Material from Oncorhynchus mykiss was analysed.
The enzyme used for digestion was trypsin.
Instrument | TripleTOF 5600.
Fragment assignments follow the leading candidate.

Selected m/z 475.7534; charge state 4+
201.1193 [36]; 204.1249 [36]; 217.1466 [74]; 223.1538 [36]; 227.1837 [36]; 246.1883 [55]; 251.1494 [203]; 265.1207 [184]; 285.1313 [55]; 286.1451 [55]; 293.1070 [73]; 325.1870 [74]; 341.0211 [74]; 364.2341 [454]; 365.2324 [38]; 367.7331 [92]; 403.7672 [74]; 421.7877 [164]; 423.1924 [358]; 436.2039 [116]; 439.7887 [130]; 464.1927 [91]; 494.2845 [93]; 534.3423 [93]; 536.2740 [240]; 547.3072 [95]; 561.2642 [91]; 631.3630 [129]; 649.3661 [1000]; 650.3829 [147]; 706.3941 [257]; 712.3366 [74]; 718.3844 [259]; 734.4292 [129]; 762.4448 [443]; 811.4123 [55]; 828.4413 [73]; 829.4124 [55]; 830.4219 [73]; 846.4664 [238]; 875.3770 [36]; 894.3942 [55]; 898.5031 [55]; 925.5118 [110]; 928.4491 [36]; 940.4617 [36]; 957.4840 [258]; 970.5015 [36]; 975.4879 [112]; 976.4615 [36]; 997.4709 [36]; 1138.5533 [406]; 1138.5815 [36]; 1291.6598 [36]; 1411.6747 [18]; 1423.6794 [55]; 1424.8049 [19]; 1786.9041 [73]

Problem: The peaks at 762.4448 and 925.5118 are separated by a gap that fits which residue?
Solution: Measured gap 163.0670 versus residue mass 163.0633: a match to tyrosine (Y).

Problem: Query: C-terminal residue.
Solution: It is lysine (K).

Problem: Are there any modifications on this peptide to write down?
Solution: Nope.

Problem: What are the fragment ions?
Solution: 631.3630 (y5+), 718.3844 (y6+ +S), 975.4879 (y8+ +EQ), 1138.5533 (y9+ +Y), 1423.6794 (y12+ +GDI), 712.3366 (y12++), 1786.9041 (y15+ +LHI), 364.2341 (b3+ +LLH), 534.3423 (b5+ +IG), 649.3661 (b6+ +D), 325.1870 (b6++), 762.4448 (b7+ +I), 925.5118 (b8+ +Y), 828.4413 (y7-H2O+), 829.4124 (y7-NH3+), 957.4840 (y8-H2O+), 561.2642 (y9-NH3++), 223.1538 (LH-CO internal), 251.1494 (LH internal)

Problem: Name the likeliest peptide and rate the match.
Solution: LLHIGDIYEQSHFTVK
Conf.: 0.99
Not ruled out: n/a

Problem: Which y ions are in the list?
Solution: y5, y6, y8, y9, y12 and y15.

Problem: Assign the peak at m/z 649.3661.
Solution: The peak at m/z 649.3661 comes from b6+, that is, the first 6 residues (LLHIGD), charge 1+.